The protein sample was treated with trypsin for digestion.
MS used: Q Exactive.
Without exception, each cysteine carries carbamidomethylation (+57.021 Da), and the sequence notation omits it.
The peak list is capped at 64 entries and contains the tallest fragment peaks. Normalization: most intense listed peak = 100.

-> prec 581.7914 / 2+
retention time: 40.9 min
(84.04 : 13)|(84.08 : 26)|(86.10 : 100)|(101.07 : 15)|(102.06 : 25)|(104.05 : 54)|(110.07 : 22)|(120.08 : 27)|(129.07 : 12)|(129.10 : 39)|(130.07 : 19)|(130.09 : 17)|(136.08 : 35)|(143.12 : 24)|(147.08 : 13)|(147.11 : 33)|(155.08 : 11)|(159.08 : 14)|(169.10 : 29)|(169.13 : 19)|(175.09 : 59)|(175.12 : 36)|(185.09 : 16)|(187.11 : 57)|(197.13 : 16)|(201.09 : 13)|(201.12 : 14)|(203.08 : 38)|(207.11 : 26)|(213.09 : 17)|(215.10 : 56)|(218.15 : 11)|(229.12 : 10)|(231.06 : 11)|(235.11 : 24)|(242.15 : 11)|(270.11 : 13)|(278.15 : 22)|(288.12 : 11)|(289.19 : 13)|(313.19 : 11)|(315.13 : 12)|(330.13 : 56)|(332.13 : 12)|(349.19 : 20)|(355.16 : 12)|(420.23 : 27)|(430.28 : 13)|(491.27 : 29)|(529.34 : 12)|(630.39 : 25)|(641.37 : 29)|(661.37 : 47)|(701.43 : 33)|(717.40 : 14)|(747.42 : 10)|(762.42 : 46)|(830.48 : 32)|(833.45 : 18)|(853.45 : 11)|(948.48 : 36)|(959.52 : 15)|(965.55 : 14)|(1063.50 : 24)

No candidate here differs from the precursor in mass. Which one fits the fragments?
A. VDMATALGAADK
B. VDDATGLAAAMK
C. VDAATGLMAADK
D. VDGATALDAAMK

Candidate B, VDDATGLAAAMK. Count of matched b and y ions: 4 for A, 12 for B, 4 for C and 7 for D.

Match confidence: 99%
Peak annotations: 84.08 imm(K-17); 86.10 imm(L/I); 104.05 imm(M); 129.10 y1-18; 130.09 y1-17; 147.11 y1; 159.08 internal-TG; 175.09 internal-AM-28; 187.11 a2; 203.08 internal-AM; 215.10 b2; 231.06 internal-DD; 242.15 internal-GLA; 270.11 internal-DAT-18; 278.15 y2; 288.12 internal-DAT; 313.19 internal-GLAA; 330.13 b3; 349.19 y3; 420.23 y4; 491.27 y5; 661.37 y7; 762.42 y8; 833.45 y9; 948.48 y10; 1063.50 y11